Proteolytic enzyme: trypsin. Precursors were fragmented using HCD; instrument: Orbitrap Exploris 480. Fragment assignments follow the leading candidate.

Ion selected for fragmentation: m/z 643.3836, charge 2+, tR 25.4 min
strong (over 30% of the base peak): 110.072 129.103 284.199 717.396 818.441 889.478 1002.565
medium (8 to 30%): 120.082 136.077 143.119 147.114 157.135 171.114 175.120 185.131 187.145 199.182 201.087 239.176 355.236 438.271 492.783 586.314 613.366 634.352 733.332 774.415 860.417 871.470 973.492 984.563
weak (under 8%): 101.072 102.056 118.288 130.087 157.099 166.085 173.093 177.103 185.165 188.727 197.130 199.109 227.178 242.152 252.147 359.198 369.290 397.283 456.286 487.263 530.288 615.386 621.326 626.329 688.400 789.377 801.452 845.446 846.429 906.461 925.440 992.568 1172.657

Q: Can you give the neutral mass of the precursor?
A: That works out to 1284.753 Da: (m/z − 1.00728) × 2.

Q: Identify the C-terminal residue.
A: Residue: arginine (R).

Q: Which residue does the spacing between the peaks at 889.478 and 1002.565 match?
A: That is a gap of 113.087, so it matches leucine or isoleucine (L/I) (residue mass 113.084).

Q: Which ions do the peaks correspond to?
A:
y1: 175.120
y7: 717.396
y7^2: 359.198
y8: 818.441
y9: 889.478
y10: 1002.565
y12: 1172.657
b2: 171.114
b3: 284.199
b4: 397.283
y9-H2O: 871.470
y10-H2O: 984.563
y10-H2O^2: 492.783
a2: 143.119
a4: 369.290
int(IA-CO): 157.135
int(AT): 173.093
int(IA): 185.131
int(TP): 199.109
int(II-CO): 199.182
int(II): 227.178
int(GIIA): 355.236

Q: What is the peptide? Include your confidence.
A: IGIIATPSTVASR
Confidence: near certain, 99%

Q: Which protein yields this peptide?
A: Glutamate racemase (murI, A0A4P6HNF0, Solidesulfovibrio carbinolicus), residues 114 to 126.